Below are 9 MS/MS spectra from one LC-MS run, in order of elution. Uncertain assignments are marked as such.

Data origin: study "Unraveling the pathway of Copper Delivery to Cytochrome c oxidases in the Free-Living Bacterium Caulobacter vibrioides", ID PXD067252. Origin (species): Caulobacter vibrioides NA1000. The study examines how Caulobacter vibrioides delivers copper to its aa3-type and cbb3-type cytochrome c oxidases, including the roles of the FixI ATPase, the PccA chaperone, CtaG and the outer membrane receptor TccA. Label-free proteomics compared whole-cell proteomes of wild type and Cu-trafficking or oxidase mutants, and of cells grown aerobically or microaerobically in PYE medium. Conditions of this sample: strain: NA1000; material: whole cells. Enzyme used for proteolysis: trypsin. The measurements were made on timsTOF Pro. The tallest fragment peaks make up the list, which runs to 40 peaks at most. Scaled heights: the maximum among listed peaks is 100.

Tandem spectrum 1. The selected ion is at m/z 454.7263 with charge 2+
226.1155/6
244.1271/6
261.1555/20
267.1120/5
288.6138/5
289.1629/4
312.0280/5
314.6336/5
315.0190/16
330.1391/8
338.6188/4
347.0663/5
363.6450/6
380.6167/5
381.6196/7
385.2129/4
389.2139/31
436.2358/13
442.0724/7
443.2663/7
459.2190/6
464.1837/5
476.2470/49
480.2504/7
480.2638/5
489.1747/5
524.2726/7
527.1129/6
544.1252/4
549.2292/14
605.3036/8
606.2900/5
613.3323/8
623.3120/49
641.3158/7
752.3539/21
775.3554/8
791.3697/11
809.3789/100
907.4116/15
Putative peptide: none found

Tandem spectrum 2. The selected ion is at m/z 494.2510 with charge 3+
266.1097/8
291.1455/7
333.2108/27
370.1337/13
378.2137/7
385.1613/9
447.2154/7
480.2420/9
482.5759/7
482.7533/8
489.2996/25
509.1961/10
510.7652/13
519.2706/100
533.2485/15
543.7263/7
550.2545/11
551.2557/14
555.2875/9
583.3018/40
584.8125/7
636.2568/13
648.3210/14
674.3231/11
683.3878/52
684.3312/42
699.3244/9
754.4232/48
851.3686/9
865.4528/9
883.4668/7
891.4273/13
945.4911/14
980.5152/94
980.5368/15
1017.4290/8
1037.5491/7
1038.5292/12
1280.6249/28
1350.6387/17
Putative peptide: unidentified

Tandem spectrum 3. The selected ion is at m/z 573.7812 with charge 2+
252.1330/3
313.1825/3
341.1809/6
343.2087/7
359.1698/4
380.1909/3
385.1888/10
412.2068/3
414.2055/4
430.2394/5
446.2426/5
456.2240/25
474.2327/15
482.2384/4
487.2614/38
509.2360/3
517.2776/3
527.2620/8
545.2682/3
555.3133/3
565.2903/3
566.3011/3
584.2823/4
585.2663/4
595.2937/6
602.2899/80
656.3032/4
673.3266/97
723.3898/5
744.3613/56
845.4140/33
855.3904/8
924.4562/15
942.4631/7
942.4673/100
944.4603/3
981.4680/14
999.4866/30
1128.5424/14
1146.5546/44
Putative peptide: not identified

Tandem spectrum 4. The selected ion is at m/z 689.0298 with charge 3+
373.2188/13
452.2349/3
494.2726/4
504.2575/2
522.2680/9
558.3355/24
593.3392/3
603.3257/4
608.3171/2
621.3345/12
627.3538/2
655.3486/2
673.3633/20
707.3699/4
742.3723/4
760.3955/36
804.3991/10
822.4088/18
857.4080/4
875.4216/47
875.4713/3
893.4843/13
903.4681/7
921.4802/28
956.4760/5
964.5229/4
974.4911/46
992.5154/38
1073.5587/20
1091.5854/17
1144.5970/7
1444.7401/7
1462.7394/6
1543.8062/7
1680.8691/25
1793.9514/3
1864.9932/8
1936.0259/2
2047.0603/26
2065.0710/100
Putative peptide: no confident match
Some peaks fit a peptide that may have been co-isolated: EAALHVSNVAVVDSNGKPTR (3+), giving 373.22 [y3]; 522.27 [b5]; 558.34 [y5]; 621.33 [b6]; 822.41 [b8]; 921.48 [b9]; 992.52 [b10]; 1091.59 [b11]

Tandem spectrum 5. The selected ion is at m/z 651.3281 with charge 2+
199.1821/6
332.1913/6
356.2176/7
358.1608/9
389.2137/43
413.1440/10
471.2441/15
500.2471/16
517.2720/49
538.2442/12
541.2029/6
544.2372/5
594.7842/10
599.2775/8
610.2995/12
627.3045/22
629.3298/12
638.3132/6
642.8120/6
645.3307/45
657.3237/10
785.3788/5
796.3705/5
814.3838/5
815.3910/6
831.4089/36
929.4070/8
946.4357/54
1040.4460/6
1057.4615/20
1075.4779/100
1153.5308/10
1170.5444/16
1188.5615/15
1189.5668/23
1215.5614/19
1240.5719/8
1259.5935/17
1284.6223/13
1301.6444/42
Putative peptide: none found

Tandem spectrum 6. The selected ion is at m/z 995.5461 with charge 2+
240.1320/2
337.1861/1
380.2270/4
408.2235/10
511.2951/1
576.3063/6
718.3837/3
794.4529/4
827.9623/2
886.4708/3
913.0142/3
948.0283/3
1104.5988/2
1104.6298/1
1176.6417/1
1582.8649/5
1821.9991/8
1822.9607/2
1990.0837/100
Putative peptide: none found

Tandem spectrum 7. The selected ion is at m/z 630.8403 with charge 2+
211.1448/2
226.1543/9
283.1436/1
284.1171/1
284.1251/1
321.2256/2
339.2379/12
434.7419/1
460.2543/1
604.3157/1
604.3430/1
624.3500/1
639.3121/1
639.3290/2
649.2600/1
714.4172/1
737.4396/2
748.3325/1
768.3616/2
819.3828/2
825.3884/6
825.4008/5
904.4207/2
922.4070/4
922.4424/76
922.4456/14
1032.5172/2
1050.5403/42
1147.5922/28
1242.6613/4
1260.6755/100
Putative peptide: not identified

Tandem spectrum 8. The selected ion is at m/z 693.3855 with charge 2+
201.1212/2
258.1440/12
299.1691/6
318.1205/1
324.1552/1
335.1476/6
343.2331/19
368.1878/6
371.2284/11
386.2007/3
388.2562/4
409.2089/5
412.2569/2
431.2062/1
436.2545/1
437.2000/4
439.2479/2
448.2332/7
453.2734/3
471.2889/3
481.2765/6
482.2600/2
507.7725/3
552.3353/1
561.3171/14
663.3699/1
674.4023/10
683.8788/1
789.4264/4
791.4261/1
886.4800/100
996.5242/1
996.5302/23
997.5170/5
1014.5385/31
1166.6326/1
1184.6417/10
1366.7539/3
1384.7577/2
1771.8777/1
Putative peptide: unassigned
Some peaks fit a peptide that may have been co-isolated: SIGIQPDILLC[+57.0215]R (2+), giving 258.14 [b3]; 335.15 [y2]; 371.23 [b4]; 448.23 [y3]; 561.32 [y4]; 674.40 [y5]; 789.43 [y6]; 886.48 [y7]; 1014.54 [y8]; 1184.64 [y10]

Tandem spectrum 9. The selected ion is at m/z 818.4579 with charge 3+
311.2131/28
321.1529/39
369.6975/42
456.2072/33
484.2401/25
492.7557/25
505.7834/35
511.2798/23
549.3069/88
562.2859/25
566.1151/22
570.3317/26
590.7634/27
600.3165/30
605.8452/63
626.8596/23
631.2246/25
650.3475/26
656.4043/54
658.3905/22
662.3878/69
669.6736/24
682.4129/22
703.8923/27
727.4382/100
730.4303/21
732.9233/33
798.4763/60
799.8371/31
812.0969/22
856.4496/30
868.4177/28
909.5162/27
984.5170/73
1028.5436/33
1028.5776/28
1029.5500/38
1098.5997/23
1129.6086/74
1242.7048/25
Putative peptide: none found
Some peaks fit a peptide that may have been co-isolated: TALQNAASVAGLLITTEAAIVEAPK (3+), giving 727.44 [y7]; 798.48 [y8]; 856.45 [b9]; 984.52 [b11]; 1129.61 [y11]